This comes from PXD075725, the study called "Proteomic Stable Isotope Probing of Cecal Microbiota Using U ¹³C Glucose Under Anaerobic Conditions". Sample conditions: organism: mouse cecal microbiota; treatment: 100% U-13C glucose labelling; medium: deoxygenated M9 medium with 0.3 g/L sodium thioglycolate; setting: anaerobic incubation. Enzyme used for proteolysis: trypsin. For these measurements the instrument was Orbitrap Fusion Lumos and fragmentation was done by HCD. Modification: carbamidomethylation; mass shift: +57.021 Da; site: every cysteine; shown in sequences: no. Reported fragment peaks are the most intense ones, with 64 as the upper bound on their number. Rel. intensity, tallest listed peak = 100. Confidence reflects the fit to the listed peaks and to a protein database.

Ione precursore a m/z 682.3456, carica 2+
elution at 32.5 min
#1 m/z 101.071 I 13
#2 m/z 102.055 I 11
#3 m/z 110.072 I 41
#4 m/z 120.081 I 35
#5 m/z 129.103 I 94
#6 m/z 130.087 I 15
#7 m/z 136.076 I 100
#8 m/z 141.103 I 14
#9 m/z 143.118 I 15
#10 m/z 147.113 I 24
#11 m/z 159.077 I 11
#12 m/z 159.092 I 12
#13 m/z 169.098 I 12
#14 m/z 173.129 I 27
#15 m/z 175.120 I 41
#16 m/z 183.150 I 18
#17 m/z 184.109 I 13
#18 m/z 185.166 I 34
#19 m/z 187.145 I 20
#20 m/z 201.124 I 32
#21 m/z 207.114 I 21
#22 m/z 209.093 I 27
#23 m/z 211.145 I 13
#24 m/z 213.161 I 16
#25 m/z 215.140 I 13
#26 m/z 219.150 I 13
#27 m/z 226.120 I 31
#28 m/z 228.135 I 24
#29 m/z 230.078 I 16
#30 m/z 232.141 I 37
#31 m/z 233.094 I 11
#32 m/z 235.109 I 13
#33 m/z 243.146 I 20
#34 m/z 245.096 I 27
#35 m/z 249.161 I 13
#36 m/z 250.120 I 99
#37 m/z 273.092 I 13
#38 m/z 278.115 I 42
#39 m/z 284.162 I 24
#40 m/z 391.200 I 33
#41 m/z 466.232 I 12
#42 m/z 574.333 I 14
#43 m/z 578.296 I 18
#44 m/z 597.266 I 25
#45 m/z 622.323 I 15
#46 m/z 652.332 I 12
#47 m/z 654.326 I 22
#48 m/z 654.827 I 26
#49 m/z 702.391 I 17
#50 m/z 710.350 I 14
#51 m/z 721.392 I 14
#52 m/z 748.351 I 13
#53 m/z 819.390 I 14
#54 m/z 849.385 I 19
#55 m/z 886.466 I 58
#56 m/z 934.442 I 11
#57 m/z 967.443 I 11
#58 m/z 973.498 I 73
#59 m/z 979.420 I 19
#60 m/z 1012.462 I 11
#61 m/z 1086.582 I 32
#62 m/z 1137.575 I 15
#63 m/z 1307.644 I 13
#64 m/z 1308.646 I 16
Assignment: NYISPAETEALR (fairly confident)
Formula: C59H94N16O21; Theoretical neutral mass: 1362.6779 Da; Precursor mass error: -1.0 ppm; Matched intensity: 31%; Bond coverage: 4 of 11; Measured neutral mass: 1362.677 Da
Identified fragments:
102.06: immonium E
136.08: immonium Y
175.12: y1
250.12: a2
278.12: b2
391.20: b3
886.47: y8
973.50: y9
1086.58: y10